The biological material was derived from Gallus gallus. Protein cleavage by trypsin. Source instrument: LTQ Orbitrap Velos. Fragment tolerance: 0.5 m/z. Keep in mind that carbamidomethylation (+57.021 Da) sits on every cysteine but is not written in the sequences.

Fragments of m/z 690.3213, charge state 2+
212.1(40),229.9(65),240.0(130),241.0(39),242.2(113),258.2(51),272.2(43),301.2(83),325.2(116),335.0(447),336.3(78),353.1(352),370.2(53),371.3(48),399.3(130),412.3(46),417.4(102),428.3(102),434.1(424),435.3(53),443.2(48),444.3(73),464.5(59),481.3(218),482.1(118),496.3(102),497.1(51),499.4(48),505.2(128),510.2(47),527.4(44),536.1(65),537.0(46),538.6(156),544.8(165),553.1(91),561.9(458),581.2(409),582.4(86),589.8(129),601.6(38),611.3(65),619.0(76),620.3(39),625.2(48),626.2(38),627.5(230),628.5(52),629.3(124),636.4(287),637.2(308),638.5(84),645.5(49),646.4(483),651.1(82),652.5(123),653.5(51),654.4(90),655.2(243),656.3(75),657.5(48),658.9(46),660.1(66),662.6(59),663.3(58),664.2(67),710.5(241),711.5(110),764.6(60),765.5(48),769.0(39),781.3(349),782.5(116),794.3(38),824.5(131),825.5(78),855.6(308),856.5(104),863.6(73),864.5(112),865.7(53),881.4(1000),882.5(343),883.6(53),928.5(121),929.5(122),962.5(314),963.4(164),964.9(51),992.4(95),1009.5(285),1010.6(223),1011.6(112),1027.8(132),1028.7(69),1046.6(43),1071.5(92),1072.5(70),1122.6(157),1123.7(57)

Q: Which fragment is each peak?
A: 335.0 y2, 434.1 y3, 581.2 y4, 710.5 y5, 824.5 y6, 881.4 y7, 1009.5 y8, 505.2 y8^2, 1122.6 y9, 561.9 y9^2, 258.2 b2, 499.4 b4, 992.4 y8-NH3, 240.0 b2-H2O, 353.1 b3-H2O, 481.3 b4-H2O, 781.3 b7-H2O, 928.5 b8-H2O, 929.5 b8-NH3, 435.3 y3 M+1, 582.4 y4 M+1, 711.5 y5 M+1, 782.5 b7-H2O M+1, 825.5 y6 M+1, 882.5 y7 M+1, 1010.6 y8 M+1, 1123.7 y9 M+1

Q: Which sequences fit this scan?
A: EQLQGNEFVCR (prob. 99%)

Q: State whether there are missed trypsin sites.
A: None.